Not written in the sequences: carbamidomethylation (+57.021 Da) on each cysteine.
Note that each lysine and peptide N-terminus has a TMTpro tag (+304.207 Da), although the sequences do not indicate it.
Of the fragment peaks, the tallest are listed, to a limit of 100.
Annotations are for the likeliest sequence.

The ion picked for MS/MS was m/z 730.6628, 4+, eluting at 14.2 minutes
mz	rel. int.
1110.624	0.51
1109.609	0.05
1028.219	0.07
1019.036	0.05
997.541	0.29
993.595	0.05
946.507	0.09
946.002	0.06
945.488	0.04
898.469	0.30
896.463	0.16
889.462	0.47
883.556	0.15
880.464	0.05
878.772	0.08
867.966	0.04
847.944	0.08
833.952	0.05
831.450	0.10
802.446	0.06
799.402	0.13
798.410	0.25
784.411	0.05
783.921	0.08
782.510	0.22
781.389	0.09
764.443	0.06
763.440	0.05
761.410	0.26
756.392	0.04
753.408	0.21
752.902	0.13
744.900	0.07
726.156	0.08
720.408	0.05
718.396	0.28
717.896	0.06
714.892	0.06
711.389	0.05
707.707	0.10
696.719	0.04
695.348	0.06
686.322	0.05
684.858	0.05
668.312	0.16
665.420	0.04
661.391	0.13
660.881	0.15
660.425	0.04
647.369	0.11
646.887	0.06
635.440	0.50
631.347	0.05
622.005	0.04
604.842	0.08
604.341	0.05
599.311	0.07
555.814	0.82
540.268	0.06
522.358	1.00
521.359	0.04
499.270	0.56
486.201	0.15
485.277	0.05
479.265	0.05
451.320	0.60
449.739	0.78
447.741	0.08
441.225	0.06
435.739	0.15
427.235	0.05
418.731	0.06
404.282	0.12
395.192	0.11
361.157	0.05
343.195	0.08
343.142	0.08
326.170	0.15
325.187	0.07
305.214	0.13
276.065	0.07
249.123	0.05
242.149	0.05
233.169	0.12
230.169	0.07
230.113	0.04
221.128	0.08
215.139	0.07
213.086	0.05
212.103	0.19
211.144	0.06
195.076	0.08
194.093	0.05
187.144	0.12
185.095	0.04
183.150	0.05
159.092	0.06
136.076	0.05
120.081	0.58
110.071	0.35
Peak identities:
| m/z | ion |
|---|---|
| 522.358 | y(2) |
| 555.814 | b(8)++ |
| 449.739 | b(6)++ |
| 451.320 | y(1) |
| 120.081 | immonium F |
| 499.270 | b(7)++ |
| 1110.624 | b(8) |
| 635.440 | y(3) |
| 889.462 | b(14)-H2O++ |
| 110.071 | immonium H |
| 898.469 | b(6) |
| 997.541 | b(7) |
| 718.396 | b(11)++ |
| 761.410 | b(5) |
| 798.410 | b(12)++ |
| 782.510 | y(4) |
| 212.103 | internal-QT-H2O |
| 883.556 | y(5) |
| 326.170 | internal-PLD |
| 486.201 | internal-PLDC |
| 660.881 | b(10)++ |
| 305.214 | whole tag |
| 187.144 | internal-TL-CO |
| 404.282 | b(1) |
| 647.369 | b(4) |
| 946.507 | b(15)-NH3++ |
| 847.944 | b(13)++ |
| 726.156 | prec-H2O++++ |
| 221.128 | internal-TF-CO |
| 343.195 | internal-TLQ |
| 325.187 | internal-TLQ-H2O |
| 276.065 | internal-DC |
| 215.139 | internal-TL |
| 441.225 | b(6)-NH3++ |
| 946.002 | b(15)-H2O++ |
| 211.144 | internal-LP |
| 993.595 | y(6)-H2O |
| 880.464 | b(6)-H2O |
| 183.150 | internal-LP-CO |
| 604.341 | b(9)++ |
| 242.149 | internal-LQ |
| 1019.036 | b(16)++ |
| 249.123 | internal-TF |
| 720.408 | y(16)+++ |
| 230.113 | internal-QT |
What it could be:
* VGADNHVLPLDCVTLQTFLAK (0.99)
Calculated mass: 2918.6185 Da | Precursor error: +1.2 ppm | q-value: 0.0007 | Species: Homo sapiens | Neutral mass: 2918.622 Da | Residues the ladder does not order: G2-D4, T14-Q16

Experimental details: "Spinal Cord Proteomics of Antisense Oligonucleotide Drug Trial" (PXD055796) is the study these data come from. organism=Homo sapiens. Urea lysis, LysC/trypsin digestion, HLB desalting, TMT labelling with a pooled internal standard per batch, high-pH reversed-phase offline fractionation, nano C18 180-min gradient, data-dependent HCD MS/MS on Orbitrap Astral. Conditions of this sample: run type: fraction series; material: spinal cord tissue; extract: high-pH reversed-phase peptide fraction; fraction: 23. Proteins were digested with trypsin. Instrument used: Orbitrap Astral. Fragmentation used: HCD.